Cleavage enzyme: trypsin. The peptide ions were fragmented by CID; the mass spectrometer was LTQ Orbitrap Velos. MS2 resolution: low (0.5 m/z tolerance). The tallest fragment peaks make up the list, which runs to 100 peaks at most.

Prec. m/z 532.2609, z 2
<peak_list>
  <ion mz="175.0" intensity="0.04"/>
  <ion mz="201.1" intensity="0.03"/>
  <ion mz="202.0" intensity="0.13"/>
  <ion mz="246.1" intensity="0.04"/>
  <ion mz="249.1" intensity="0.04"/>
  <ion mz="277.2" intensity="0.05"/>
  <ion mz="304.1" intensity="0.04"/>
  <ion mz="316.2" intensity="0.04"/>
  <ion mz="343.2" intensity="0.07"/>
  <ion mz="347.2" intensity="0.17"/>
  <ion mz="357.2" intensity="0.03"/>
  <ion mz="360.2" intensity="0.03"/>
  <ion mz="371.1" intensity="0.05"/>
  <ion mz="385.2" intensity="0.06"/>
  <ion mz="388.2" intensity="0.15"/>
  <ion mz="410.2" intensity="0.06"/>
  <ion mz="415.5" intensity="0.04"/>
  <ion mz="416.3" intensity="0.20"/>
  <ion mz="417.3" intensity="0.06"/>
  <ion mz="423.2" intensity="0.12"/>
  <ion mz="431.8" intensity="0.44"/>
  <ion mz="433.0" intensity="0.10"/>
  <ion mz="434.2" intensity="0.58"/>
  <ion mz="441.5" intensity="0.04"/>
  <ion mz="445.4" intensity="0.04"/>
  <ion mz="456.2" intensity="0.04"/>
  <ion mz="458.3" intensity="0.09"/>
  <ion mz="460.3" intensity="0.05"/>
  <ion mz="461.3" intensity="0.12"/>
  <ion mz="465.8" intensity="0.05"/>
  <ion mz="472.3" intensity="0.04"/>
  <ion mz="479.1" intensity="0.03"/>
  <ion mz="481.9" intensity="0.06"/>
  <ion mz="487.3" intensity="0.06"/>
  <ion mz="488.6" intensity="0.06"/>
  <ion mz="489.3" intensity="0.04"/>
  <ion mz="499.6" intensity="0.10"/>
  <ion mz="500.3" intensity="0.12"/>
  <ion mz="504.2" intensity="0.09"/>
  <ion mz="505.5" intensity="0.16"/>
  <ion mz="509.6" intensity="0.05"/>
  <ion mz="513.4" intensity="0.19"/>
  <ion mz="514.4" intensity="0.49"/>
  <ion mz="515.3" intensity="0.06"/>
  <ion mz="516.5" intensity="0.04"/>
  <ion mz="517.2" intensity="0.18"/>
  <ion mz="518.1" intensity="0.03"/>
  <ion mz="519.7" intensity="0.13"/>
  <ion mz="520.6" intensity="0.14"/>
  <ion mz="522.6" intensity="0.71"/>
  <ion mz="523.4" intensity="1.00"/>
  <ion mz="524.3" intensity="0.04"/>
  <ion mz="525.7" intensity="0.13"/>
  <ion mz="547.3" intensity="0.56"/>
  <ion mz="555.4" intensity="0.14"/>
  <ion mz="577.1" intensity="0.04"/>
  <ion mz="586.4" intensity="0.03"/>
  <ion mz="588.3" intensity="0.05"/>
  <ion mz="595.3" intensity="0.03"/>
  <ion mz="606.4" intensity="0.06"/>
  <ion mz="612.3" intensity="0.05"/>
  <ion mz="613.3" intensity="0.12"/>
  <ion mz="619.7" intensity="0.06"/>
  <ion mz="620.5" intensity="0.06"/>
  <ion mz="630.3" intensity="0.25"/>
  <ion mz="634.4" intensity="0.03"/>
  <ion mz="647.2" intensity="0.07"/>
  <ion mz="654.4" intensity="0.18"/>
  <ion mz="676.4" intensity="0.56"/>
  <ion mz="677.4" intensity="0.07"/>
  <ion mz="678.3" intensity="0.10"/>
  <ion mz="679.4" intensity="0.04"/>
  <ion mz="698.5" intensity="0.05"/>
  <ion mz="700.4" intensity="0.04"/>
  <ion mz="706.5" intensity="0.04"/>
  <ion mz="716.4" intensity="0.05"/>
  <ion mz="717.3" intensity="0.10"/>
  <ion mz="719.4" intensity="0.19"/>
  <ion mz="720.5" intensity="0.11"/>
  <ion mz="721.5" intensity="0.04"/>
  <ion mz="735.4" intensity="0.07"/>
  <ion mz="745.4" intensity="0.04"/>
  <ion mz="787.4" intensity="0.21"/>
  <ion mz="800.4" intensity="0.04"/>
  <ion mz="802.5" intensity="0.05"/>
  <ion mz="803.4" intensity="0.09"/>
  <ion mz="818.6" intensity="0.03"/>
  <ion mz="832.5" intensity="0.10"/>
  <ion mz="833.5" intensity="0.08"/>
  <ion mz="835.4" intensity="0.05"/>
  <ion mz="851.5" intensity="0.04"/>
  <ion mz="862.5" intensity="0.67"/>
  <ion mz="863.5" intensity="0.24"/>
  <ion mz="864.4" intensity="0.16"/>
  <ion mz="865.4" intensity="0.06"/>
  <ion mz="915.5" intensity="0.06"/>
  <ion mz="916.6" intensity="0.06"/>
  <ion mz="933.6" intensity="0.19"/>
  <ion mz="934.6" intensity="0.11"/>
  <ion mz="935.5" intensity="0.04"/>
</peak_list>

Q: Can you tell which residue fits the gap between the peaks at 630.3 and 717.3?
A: The gap is 87.0, which matches serine (S), residue mass 87.0.

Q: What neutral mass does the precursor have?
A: That works out to 1062.507 Da: (m/z − 1.00728) × 2.

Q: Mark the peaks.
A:
175.0  y1
202.0  b2
246.1  y2
347.2  y3
360.2  a3
371.1  b3-NH3
388.2  b3
416.3  y4-H2O
431.8  y7++
434.2  y4
500.3  b4-NH3
517.2  b4
518.1  b4 M+1
523.4  precursor-H2O++
547.3  y5
612.3  b5-H2O
613.3  b5-NH3
630.3  b5
676.4  y6
677.4  y6 M+1
700.4  b6-NH3
717.3  b6
800.4  b7-H2O
862.5  y7
863.5  y7 M+1

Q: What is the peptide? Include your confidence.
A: SNWELSTAR
Confidence in the match: confident
Close rivals: none

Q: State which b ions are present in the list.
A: b2, b3, b4, b5 and b6.